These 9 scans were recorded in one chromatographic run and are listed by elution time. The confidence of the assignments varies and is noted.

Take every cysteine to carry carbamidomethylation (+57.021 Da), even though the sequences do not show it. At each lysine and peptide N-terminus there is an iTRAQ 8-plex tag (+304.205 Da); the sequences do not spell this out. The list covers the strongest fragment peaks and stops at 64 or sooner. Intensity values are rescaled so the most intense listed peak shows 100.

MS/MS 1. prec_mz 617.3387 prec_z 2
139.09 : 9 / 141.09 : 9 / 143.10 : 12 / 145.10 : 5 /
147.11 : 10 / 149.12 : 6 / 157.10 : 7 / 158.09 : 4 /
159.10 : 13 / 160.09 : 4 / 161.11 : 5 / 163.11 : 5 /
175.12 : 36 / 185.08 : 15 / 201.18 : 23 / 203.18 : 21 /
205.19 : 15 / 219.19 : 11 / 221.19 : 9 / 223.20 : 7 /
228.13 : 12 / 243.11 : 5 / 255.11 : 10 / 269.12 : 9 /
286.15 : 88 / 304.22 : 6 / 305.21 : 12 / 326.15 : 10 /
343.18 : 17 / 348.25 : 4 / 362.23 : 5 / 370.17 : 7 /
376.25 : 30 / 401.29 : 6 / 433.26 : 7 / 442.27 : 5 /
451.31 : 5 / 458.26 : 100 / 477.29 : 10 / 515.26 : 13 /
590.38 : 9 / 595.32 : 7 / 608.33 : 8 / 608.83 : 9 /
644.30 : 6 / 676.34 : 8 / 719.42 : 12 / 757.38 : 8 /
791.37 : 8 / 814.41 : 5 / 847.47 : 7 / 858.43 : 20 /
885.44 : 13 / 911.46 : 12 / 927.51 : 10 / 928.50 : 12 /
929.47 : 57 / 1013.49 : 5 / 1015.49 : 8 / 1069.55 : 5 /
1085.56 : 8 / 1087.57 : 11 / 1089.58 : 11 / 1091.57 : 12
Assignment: ATLEQTE(-18.01)R, 0.85 / other, 0.15
Mods: dehydration on E7
Precursor error: -3.2 ppm
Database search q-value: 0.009
Neutral mass: 1232.663 Da
Stretches of unproven order: none
Peak annotations:
y2	286.15
y1	175.12
b1	376.25
y7	858.43
y4	515.26
b4	719.42
b2	477.29
b3	590.38
prec-NH3++	608.83
y2-NH3	269.12
prec-H2O++	608.33
y6	757.38
y3-NH3	370.17
b5	847.47
y5	644.30
a1	348.25
y1-NH3	158.09

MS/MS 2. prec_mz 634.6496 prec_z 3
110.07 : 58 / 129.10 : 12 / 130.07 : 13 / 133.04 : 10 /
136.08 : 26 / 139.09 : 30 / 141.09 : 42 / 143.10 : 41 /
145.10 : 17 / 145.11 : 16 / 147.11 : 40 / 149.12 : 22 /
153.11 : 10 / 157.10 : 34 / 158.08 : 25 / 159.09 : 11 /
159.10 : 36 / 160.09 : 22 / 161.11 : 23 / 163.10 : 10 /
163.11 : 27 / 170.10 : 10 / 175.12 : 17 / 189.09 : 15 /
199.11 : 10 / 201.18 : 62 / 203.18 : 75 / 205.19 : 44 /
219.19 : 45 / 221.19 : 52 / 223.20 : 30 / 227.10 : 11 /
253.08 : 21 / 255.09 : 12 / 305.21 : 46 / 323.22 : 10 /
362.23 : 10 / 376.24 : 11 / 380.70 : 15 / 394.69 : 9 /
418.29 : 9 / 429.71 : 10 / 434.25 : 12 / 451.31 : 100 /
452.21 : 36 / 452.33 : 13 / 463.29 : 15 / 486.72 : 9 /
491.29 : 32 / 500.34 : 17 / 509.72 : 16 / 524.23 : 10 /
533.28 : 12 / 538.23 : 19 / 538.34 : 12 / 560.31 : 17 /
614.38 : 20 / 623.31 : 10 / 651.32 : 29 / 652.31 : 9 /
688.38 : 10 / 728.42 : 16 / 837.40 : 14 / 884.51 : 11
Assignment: WCHDN(+0.98)GVNYK, 0.90
Mods: deamidation on N5
Precursor error: -4.3 ppm
Neutral mass: 1900.927 Da
Stretches of unproven order: none
Peak annotations:
y1	451.31
immonium H	110.07
b4++	452.21
b1	491.29
b2	651.32
immonium Y	136.08
y2	614.38
b6++	538.23
y3	728.42
b5++	509.72
a1	463.29
y5-NH3++	434.25
immonium W	159.09
y5	884.51
immonium C(cam)	133.04
b3++	394.69

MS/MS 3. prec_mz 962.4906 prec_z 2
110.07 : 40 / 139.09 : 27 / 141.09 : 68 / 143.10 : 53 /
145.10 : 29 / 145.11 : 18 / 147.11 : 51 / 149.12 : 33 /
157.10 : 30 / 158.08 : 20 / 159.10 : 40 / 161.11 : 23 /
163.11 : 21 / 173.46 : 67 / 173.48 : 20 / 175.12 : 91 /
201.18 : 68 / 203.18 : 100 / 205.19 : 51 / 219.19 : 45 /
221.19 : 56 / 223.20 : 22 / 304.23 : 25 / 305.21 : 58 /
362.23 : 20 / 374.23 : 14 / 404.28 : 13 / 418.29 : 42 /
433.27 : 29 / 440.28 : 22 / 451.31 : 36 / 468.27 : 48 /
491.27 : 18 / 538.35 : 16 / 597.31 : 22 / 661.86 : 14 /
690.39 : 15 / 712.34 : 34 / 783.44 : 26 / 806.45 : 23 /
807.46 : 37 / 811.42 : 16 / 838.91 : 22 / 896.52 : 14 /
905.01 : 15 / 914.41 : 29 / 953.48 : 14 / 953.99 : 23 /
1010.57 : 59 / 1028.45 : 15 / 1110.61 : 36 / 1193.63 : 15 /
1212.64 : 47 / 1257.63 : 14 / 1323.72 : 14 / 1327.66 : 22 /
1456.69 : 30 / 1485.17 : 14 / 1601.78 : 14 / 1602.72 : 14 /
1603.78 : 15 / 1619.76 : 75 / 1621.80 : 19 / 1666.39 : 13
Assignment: YEDSN(+0.98)NLGTSHLLR, 0.98
Mods: deamidation on N5
Precursor error: +1.3 ppm
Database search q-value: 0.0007
Neutral mass: 1922.967 Da
Stretches of unproven order: S4-N5, G8-S10, H11-L13
Peak annotations:
y1	175.12
b12-NH3	1619.76
y9	1010.57
tag ion	305.21
b1	468.27
y11	1212.64
immonium H	110.07
b3	712.34
y13	1456.69
b5	914.41
y7	783.44
prec-NH3++	953.99
b2	597.31
y12	1327.66
a1	440.28
y4	538.35
b6	1028.45
prec-H2O++	953.48
y8	896.52

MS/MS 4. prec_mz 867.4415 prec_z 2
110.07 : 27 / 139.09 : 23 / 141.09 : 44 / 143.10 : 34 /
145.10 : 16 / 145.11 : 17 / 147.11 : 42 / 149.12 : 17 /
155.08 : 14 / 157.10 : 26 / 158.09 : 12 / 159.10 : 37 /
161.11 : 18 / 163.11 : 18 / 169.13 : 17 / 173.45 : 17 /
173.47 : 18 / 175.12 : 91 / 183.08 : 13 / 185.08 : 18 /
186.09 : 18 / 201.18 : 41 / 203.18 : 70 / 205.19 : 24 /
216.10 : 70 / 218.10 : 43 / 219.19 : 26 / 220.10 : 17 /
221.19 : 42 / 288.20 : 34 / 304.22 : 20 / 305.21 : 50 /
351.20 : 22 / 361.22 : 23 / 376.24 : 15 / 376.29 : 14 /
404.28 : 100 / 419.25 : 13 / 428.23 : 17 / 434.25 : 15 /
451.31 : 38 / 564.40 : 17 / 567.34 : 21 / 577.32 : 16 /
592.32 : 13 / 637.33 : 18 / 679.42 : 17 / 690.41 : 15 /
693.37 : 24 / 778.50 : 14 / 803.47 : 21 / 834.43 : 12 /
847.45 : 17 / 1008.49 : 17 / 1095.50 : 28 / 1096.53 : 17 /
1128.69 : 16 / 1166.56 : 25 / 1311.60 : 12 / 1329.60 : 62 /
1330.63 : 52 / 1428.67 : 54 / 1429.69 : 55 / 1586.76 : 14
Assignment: VYASNQEFESVR via the M+1 peak, 0.99
Mods: only the fixed ones
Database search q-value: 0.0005
Neutral mass: 1732.868 Da (M+1 peak)
Stretches of unproven order: N5-E7, F8-E9, S10-V11
Peak annotations:
b1	404.28
y1	175.12
y11	1329.60
y9	1095.50
y10	1166.56
y3	361.22
b2	567.34
y5	637.33
y8	1008.49
a1	376.29
y11-H2O	1311.60
y1-NH3	158.09

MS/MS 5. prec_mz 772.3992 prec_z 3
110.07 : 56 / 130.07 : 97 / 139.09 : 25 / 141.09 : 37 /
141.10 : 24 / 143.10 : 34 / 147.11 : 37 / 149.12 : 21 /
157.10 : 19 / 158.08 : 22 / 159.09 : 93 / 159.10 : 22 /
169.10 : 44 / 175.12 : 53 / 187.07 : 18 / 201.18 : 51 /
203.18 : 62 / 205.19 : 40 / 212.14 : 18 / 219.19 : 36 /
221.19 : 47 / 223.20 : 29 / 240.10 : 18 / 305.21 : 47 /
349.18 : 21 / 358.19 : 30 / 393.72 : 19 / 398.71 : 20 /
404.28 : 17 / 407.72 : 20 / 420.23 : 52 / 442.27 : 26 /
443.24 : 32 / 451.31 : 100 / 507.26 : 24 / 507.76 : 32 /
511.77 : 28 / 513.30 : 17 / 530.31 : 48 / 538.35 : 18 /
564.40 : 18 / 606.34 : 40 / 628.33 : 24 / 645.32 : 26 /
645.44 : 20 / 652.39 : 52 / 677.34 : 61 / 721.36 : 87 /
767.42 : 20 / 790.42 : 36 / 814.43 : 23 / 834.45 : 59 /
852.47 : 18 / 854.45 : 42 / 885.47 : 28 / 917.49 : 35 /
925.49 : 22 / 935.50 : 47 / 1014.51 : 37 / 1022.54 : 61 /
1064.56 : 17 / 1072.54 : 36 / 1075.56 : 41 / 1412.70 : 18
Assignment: DSVN(+0.98)LTWTAPASDGGSK, 0.99
Mods: deamidation on N4
Precursor error: -6.2 ppm
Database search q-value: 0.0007
Neutral mass: 2314.176 Da
Stretches of unproven order: S2-V3, W7-A9
Peak annotations:
y1	451.31
immonium W	159.09
b4	721.36
y8	1022.54
b5	834.45
y4	652.39
b1	420.23
b6	935.50
y6	854.45
y9-H2O	1075.56
b3	606.34
b6-H2O	917.49
y8++	511.77
y7	925.49
y5	767.42
y2	538.35

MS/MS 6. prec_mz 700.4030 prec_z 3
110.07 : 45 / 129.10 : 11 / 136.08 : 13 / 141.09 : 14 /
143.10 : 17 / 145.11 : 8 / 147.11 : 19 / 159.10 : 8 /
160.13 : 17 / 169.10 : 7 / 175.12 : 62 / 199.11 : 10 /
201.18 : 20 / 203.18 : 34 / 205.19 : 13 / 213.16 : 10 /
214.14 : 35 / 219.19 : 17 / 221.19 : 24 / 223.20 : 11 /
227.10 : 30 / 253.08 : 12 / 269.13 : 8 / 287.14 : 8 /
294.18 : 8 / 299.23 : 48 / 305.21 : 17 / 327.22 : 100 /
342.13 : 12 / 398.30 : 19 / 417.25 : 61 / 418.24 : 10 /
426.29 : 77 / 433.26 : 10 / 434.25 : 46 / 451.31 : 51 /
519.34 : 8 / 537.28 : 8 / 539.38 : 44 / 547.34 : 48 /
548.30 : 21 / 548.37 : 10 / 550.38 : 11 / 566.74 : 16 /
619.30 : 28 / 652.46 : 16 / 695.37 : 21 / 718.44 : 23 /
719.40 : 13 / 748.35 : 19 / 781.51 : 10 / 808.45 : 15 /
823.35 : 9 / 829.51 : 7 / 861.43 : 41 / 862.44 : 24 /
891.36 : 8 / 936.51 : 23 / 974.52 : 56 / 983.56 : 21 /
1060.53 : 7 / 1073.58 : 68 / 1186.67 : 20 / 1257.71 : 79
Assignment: QDFIQHFSQIVK via the M+1 peak, 0.98
Mods: only the fixed ones
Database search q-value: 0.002
Neutral mass: 2098.187 Da (M+1 peak)
Stretches of unproven order: Q1-D2, F7-I10
Peak annotations:
b6	1073.58
y1	451.31
immonium H	110.07
b5	936.51
b2	548.30
b3	695.37
b4	808.45
y2	550.38
b6++	537.28

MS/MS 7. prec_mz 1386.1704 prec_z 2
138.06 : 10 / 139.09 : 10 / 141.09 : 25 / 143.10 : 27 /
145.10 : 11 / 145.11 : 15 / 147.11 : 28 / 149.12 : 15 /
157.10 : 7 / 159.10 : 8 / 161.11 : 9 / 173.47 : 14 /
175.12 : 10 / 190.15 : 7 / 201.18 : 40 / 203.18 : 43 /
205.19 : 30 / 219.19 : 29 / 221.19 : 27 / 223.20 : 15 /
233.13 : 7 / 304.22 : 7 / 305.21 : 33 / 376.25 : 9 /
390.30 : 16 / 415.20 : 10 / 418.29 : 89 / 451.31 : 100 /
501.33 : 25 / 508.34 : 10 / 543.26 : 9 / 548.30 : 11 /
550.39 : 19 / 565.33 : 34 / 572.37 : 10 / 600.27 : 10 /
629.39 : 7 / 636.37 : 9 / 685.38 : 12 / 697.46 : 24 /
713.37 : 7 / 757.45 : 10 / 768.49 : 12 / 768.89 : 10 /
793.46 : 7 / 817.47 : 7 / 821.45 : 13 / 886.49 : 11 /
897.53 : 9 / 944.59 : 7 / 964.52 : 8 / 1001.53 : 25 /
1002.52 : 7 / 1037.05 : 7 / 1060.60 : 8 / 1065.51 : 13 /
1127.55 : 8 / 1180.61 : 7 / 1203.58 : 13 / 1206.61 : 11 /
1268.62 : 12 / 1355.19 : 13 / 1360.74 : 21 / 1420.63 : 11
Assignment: LM(+15.99)AGQEDSN(+0.98)GCINYEAFVK, 0.65 / LM(+15.99)AGQEDSNGCIN(+0.98)YEAFVK, 0.20 / LM(+15.99)AGQEDSNGCINYEAFVK via the M+1 peak, 0.05
Either deamidation, or the instrument picked a heavier isotope.
Neutral mass: 2770.326 Da
Peak annotations, taking the likeliest candidate:
y1	451.31
b1	418.29
b2	565.33
b2-CH4SO	501.33
b7-CH4SO	1001.53
y3	697.46
y2	550.39
a1	390.30
b5	821.45
b9-CH4SO	1203.58
b7	1065.51
y4	768.49
b6-CH4SO	886.49
b11-CH4SO	1420.63
b3-CH4SO	572.37
b5-CH4SO	757.45
b3	636.37
y5	897.53
y6	1060.60
a5	793.46
b4-CH4SO	629.39

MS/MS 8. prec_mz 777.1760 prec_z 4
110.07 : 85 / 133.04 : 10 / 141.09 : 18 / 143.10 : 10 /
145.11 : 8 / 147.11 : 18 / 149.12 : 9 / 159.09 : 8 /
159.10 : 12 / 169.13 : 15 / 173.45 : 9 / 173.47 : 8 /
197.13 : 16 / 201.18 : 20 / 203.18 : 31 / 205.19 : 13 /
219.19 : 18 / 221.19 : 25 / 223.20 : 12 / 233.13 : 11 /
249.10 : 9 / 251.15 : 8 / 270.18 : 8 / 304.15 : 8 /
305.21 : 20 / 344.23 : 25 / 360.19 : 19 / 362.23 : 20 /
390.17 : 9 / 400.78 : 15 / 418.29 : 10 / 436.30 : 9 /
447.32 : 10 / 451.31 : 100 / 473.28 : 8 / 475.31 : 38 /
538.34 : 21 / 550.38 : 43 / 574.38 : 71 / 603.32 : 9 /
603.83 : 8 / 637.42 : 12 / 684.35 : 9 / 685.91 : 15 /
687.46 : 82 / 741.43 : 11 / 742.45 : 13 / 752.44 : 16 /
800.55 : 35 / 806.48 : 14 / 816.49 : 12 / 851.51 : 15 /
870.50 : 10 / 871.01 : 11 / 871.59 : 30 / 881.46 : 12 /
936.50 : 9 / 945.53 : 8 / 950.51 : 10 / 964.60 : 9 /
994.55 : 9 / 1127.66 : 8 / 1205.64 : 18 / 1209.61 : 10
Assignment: GLVLIAFSQHLQQCPYEEHVK via the M+1 peak, 0.99
Mods: only the fixed ones
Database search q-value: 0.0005
Neutral mass: 3104.675 Da (M+1 peak)
Stretches of unproven order: F7-H10, P15-Y16
Peak annotations:
y1	451.31
immonium H	110.07
b4	687.46
b3	574.38
y2	550.38
b2	475.31
b5	800.55
b6	871.59
y3++	344.23
b1	362.23
y7	1205.64
b10++	685.91
b12++	806.48
b11++	742.45
y4	816.49
b13++	870.50
b14++	950.51
a2	447.32
immonium C(cam)	133.04
b18++	1209.61
y7++	603.32
int. PYE	390.17
int. HL	251.15
y5	945.53
y5++	473.28

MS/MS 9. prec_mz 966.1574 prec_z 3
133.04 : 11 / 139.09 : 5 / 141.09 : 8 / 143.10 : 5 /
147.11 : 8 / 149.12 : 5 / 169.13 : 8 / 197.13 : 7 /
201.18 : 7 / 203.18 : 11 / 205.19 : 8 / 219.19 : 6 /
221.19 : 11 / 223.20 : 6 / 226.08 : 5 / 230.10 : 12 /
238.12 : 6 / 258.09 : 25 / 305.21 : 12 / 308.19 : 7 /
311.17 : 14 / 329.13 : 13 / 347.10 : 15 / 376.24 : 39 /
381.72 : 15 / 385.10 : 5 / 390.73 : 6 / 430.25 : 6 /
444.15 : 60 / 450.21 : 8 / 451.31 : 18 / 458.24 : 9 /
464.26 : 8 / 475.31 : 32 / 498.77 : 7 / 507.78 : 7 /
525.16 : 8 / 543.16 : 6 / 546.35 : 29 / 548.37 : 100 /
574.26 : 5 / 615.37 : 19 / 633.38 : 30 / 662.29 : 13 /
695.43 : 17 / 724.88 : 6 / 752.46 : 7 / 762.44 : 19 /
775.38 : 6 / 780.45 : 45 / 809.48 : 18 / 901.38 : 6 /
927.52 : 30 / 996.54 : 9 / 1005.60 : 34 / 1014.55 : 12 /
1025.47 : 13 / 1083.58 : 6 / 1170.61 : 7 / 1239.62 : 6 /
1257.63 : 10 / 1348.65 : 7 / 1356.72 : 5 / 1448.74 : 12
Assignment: AVASFFSSSCVPCADPVNFPK via the M+1 peak, 0.99
Mods: only the fixed ones
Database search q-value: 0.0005
Neutral mass: 2895.450 Da (M+1 peak)
Stretches of unproven order: S8-C10, P12-D15, P16-V17
Peak annotations:
y2	548.37
int. PCAD	444.15
b5	780.45
b1	376.24
y6	1005.60
b2	475.31
b6	927.52
b4	633.38
b3	546.35
int. PC	258.09
b4-H2O	615.37
b5-H2O	762.44
y4	809.48
y1	451.31
y3	695.43
int. CAD	347.10
int. PVN	311.17
int. PCA	329.13
y10	1448.74
b7	1014.55
tag ion	305.21
immonium C(cam)	133.04
int. PVNF	458.24
b7-H2O	996.54
int. VP-CO	169.13
b9-H2O	1170.61
b10	1348.65
a5	752.46
int. VP	197.13
y10++	724.88
b8-H2O	1083.58

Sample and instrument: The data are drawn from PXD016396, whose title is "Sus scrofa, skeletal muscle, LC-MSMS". Sample from Sus scrofa domesticus. Experimental condition: run type: fraction series; strain: Duroc x Landrace x Large White crossbred; material: longissimus dorsi skeletal muscle; multiplexed diets: control (1.31% lysine), lysine deficiency (0.83% lysine), lysine rescue, pooled reference; fraction: 10. The digestion used trypsin. The instrument in this experiment was Orbitrap Fusion; ions were fragmented by HCD.